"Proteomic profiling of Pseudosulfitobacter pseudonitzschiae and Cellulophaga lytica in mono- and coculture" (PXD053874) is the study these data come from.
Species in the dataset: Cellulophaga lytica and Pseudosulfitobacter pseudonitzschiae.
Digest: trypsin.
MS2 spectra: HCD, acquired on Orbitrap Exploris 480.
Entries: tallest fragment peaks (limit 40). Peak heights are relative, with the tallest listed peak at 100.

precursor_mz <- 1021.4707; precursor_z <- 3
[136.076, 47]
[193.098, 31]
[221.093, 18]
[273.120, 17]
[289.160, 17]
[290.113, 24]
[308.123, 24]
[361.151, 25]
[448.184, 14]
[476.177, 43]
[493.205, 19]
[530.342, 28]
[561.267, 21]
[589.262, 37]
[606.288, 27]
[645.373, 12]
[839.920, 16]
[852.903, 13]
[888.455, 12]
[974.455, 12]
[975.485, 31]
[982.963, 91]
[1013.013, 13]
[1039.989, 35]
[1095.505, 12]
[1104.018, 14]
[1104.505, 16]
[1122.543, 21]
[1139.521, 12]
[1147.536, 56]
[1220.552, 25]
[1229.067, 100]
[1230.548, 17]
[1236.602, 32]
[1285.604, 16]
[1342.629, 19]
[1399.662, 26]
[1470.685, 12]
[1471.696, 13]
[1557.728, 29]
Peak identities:
y2+ +NR 289.160
y4+ +LK 530.342
y5+ +D 645.373
y7+ +NE 888.455
y8+ +S 975.485
y9+ +F 1122.543
y10+ +N 1236.602
y11+ +Y 1399.662
y12+ +A 1470.685
y13+ +S 1557.728
y14++ +F 852.903
y16++ +PY 982.963
y17++ +N 1039.989
y18++ +Q 1104.018
y19++ +S 1147.536
y20++ +Y 1229.067
y21++ +I 1285.604
y22++ +N 1342.629
b2+ +GY 221.093
b3+ +S 308.123
b5+ +AN 493.205
b6+ +I 606.288
y16-NH3++ 974.455
y18-NH3++ 1095.505
y20-NH3++ 1220.552
b3-H2O+ 290.113
b4-H2O+ 361.151
b5-NH3+ 476.177
b6-NH3+ 589.262
a2+ 193.098
internal-SAN 273.120
Imm-Y 136.076
y12+ isotope 1471.696
Call: GYSANIYSQNPYFSAYNFSNEDLKNR
Match confidence: near certain, 99%
Mods: none; Elemental formula: C137H192N36O45; Mass error: +2.0 ppm; Bonds covered: 20 of 25; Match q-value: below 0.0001; Organism: Cellulophaga lytica; Residues whose order the peaks leave open: G1-Y2, P11-Y12, N20-E21, L23-K24, N25-R26